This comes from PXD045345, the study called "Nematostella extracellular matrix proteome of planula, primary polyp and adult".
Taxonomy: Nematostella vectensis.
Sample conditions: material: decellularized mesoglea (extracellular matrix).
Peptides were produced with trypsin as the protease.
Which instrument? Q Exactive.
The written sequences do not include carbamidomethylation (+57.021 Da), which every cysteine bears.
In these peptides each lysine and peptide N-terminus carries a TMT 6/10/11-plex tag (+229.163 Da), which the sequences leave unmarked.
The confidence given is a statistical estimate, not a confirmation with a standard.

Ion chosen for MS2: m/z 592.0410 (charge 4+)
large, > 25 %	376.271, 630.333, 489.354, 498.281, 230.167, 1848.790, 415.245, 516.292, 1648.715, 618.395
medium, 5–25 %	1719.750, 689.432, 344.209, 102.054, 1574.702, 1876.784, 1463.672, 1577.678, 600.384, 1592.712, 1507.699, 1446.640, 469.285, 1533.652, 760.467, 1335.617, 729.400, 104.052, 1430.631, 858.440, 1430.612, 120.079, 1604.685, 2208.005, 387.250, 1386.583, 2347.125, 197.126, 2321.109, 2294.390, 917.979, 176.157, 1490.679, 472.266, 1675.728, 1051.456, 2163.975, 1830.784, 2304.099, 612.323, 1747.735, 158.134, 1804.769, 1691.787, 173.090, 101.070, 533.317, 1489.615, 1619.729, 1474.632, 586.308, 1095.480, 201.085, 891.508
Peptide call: none found